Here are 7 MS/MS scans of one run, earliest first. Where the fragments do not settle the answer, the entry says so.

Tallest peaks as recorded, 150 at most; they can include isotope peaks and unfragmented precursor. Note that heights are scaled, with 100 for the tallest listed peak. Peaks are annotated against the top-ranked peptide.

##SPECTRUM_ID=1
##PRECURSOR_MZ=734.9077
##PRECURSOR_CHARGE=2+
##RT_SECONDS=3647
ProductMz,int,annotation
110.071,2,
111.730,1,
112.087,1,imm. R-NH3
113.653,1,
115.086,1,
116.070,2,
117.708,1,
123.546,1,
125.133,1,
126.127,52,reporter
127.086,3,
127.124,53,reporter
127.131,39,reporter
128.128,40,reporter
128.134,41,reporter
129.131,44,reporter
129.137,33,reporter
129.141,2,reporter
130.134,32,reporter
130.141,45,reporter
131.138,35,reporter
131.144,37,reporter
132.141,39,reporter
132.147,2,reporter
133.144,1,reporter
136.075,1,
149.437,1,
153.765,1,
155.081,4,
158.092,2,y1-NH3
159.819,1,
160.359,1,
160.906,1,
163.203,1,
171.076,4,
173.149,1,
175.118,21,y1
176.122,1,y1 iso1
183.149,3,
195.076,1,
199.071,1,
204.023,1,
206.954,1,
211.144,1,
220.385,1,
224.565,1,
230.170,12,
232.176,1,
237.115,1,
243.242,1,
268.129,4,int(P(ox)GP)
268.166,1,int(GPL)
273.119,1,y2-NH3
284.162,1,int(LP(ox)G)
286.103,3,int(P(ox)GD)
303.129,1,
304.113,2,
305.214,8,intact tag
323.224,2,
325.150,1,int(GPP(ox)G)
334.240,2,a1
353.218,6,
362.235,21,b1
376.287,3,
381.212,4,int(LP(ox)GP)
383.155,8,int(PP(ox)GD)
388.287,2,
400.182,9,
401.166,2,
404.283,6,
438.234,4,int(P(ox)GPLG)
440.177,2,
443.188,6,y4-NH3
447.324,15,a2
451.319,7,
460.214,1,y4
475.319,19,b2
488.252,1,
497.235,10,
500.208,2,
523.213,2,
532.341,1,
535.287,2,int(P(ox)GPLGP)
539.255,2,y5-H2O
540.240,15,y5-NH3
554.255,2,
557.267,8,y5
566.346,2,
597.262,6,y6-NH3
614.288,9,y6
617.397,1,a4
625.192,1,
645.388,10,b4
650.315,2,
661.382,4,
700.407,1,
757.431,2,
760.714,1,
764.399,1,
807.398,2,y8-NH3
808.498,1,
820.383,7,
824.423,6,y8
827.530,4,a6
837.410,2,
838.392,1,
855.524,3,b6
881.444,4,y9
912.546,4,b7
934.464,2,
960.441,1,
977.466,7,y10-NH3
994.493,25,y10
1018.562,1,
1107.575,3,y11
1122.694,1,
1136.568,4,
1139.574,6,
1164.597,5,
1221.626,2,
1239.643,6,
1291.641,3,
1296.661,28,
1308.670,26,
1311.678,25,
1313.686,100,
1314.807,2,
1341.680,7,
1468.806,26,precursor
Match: (tmtpro)-GLP(ox)GPLGPP(ox)GDR (leaning)

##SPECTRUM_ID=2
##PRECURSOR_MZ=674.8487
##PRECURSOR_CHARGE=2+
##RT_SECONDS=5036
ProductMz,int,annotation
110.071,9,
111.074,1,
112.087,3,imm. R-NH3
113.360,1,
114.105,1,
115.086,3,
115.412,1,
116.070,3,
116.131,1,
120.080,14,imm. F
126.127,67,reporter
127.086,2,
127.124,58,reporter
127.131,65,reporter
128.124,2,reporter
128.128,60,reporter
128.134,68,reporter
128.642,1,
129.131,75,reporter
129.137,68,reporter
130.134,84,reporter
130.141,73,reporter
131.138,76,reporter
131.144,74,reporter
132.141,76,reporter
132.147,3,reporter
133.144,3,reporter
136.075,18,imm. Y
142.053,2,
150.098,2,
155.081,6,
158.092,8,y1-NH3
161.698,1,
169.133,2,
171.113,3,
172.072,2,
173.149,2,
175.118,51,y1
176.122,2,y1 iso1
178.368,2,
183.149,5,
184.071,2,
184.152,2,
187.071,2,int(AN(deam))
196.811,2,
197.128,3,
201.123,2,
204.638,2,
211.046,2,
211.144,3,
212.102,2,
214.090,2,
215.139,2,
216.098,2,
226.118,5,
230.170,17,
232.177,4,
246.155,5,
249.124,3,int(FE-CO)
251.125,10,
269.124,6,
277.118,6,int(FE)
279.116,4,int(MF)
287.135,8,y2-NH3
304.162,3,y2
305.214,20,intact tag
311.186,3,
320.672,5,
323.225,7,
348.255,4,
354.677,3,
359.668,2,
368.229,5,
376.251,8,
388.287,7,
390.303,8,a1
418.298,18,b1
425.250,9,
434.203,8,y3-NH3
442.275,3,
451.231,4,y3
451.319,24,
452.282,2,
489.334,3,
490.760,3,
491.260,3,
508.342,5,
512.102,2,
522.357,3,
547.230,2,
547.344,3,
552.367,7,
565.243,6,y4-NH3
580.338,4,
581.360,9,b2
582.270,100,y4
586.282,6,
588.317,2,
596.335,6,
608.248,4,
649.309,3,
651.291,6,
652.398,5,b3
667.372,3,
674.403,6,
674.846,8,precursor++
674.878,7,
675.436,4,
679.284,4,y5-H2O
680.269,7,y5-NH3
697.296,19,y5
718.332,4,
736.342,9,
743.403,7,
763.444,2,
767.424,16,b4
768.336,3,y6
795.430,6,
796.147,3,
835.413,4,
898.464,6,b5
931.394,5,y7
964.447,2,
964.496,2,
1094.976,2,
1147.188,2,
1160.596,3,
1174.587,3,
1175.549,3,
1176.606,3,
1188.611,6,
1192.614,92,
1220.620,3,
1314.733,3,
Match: (tmtpro)-LYAN(deam)MFER (confident)

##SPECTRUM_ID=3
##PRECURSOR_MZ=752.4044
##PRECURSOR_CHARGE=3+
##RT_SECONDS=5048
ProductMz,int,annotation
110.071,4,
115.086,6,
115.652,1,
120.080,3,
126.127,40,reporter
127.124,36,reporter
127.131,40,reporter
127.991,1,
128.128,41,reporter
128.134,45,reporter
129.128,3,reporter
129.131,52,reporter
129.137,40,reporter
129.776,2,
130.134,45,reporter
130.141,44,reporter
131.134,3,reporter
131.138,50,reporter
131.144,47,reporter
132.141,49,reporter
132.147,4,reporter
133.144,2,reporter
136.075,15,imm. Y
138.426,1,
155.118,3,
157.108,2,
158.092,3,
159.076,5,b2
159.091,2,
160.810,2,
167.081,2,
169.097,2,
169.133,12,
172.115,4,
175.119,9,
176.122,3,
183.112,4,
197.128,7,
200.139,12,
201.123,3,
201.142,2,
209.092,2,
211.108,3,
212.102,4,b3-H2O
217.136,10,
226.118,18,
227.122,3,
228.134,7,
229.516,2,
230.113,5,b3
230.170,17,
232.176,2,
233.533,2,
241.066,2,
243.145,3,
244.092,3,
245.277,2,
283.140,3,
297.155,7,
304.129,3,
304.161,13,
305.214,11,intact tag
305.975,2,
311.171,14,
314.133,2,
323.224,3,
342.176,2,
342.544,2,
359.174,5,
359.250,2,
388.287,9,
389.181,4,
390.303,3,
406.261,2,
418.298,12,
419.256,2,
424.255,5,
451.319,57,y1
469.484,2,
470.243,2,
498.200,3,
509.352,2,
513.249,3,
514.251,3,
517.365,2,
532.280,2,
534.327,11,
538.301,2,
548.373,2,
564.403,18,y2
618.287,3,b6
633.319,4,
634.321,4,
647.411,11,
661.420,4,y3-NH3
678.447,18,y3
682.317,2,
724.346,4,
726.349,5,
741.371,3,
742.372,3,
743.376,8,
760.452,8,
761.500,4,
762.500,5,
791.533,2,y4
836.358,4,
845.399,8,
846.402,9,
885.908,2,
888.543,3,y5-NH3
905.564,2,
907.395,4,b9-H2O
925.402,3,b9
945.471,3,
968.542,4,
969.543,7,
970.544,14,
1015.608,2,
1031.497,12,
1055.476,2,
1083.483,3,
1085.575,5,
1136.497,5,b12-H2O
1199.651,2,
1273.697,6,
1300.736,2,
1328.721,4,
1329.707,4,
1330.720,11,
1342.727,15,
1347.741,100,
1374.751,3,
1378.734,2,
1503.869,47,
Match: TGAPQYGSYGTAPVNLNIK(tmtpro) (confident)

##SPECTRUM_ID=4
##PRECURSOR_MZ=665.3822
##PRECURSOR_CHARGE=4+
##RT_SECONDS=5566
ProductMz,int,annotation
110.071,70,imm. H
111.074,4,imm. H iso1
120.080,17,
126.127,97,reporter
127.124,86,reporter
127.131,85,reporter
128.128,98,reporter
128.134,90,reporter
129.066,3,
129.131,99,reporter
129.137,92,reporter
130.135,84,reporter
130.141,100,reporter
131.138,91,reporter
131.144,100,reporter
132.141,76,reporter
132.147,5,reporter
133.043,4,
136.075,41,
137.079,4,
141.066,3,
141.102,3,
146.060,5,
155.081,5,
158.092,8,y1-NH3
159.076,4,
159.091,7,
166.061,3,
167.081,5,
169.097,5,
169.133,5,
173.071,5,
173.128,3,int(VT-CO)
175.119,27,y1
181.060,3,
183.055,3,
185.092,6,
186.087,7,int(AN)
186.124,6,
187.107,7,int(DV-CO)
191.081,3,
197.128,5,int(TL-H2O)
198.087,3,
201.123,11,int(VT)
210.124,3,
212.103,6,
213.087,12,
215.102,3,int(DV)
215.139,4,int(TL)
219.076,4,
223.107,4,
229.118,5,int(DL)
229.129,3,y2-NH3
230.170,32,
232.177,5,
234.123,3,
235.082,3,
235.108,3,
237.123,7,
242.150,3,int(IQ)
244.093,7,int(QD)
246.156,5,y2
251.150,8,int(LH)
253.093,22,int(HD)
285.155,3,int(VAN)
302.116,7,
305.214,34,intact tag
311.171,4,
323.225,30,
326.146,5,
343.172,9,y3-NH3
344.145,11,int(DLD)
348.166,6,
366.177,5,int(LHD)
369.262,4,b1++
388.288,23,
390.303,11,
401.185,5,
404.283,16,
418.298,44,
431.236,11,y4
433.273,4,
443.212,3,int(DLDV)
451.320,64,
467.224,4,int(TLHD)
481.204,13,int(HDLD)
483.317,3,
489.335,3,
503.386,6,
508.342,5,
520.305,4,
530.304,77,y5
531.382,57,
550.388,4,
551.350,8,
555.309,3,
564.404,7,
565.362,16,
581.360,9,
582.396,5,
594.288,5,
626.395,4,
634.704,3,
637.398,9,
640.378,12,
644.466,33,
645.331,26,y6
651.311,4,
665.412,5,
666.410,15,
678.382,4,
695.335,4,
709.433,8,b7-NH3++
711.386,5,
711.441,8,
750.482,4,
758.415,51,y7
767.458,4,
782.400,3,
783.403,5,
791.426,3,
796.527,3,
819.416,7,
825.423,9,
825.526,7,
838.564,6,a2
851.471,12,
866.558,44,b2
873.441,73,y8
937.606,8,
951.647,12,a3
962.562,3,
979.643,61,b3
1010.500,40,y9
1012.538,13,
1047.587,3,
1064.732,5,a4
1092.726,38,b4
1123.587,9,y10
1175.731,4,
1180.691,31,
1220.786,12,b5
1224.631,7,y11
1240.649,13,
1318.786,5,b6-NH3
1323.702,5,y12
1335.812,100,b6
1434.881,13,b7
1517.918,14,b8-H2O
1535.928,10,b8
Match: (tmtpro)-K(tmtpro)EIIQDVTLHDLDVANAR (confident)

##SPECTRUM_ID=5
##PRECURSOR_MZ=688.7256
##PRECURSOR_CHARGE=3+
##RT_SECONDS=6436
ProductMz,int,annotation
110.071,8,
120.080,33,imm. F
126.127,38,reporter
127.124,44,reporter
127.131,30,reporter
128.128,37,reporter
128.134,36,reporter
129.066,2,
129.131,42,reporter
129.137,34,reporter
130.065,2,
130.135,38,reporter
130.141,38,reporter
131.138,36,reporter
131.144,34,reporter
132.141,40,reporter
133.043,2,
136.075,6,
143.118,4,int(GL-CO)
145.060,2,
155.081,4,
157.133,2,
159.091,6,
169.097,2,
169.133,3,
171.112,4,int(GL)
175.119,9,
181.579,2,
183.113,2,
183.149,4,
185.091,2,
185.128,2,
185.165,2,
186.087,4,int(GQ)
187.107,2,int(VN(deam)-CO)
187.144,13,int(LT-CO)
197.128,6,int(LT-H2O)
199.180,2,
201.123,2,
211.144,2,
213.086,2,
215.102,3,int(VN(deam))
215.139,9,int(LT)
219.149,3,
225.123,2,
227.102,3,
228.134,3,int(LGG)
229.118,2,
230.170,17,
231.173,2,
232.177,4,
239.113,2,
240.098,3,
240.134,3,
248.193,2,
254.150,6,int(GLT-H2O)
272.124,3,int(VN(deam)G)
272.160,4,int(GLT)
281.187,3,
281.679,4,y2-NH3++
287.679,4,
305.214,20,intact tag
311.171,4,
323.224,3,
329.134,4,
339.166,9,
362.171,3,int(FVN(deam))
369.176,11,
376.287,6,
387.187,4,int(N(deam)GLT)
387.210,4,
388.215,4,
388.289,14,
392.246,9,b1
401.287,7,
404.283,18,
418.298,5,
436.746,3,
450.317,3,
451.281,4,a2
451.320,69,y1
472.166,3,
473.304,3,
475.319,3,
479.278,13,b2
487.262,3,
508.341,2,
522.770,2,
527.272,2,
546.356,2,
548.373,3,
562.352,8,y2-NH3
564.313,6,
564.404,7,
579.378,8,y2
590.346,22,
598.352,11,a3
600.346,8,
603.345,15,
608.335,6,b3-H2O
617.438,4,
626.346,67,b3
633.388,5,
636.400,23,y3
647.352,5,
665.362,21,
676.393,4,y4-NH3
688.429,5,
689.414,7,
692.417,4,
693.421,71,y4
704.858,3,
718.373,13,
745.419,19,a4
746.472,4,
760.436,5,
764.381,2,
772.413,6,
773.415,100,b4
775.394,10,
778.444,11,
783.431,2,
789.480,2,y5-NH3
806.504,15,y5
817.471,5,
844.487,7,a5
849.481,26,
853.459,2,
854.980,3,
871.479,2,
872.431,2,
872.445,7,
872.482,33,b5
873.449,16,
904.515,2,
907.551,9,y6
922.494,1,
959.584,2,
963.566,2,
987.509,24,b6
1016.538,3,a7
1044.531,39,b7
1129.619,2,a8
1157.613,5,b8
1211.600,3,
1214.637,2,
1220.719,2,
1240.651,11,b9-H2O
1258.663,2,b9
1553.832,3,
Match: (tmtpro)-SSFFVN(deam)GLTLGGQK(tmtpro) (confident)

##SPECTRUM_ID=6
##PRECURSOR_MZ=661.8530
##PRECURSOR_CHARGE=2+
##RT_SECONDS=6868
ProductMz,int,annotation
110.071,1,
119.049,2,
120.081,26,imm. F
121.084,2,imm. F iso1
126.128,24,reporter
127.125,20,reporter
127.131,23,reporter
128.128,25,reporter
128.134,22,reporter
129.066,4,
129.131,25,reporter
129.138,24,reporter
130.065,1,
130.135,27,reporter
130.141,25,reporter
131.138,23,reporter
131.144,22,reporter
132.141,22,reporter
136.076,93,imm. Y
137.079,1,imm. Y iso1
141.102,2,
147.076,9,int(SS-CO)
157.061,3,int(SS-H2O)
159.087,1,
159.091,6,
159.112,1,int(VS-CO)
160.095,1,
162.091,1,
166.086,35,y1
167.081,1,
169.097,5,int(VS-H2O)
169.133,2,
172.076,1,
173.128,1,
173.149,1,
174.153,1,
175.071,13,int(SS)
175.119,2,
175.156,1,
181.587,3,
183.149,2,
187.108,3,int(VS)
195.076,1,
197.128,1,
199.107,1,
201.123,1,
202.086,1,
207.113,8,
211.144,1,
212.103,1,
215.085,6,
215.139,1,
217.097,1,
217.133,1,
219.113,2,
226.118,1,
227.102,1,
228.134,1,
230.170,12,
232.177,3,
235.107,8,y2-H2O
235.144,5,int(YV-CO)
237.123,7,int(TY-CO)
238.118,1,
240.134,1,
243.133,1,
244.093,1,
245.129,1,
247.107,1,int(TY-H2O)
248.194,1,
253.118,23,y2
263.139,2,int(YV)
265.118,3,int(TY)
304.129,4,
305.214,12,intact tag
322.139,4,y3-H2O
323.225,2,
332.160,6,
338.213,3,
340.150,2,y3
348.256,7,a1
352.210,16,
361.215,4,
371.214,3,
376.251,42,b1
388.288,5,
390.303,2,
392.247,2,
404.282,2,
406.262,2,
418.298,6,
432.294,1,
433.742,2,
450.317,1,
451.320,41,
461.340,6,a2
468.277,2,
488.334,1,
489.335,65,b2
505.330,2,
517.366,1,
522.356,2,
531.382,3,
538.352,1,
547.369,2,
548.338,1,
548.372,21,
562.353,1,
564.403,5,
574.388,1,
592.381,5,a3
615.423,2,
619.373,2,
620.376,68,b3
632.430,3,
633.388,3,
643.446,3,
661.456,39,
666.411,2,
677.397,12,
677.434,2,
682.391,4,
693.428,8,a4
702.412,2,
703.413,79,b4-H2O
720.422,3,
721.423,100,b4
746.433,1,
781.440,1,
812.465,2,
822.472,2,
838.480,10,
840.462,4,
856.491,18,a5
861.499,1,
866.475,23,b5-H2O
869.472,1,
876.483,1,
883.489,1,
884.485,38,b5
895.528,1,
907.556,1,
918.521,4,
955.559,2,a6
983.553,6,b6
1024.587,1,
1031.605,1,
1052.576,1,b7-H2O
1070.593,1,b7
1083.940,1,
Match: (tmtpro)-AIMTYVSSF (confident)

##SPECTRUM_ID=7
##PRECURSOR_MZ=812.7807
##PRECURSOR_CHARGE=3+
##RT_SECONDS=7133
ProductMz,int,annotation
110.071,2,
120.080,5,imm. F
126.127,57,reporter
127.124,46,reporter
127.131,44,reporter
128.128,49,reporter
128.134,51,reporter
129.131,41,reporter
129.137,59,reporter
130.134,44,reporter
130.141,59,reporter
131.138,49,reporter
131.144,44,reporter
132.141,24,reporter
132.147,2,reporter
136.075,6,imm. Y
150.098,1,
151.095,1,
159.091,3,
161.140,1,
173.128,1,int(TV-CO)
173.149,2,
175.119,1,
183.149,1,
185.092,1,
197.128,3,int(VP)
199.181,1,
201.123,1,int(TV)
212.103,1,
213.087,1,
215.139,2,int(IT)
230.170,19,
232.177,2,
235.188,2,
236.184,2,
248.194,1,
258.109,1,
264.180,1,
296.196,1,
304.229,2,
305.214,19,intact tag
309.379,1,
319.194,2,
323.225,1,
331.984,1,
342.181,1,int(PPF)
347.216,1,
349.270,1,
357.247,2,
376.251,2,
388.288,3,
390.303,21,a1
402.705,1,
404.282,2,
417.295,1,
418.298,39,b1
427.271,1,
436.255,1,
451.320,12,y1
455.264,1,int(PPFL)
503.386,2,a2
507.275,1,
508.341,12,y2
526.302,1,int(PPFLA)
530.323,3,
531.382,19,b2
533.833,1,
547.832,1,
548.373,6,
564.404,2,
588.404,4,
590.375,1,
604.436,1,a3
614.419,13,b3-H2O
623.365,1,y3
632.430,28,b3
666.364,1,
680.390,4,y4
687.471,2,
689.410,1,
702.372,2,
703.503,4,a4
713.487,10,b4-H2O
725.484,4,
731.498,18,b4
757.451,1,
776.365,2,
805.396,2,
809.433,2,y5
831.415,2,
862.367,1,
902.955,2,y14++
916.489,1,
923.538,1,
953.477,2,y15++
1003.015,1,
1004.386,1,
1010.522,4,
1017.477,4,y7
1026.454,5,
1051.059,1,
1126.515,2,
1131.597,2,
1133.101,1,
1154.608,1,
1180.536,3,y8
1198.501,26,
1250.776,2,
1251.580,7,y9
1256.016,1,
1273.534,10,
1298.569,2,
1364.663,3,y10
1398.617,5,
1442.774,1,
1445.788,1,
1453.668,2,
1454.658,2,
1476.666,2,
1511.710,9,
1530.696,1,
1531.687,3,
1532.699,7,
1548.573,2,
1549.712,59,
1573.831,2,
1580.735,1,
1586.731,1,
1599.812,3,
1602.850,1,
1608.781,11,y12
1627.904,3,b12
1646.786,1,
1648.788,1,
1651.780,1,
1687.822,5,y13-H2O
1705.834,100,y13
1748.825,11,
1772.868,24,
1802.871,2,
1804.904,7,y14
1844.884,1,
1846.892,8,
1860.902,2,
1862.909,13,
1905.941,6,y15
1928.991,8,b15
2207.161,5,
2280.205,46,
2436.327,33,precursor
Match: (tmtpro)-IITVPPFLAYGEEGDGK(tmtpro) + a sodium ion in place of a proton (+21.982 Da) (site open) (fairly confident)

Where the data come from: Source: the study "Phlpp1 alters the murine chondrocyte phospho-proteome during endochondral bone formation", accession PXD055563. The specimen is from Mus musculus. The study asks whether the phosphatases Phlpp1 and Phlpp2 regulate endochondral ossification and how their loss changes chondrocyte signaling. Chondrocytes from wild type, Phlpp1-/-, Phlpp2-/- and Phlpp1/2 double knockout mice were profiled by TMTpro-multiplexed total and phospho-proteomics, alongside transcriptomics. Recorded for this sample: material: chondrocytes; extract: total protein (unenriched); fraction: 04. Protease: trypsin. MS instrument: Orbitrap Fusion Lumos.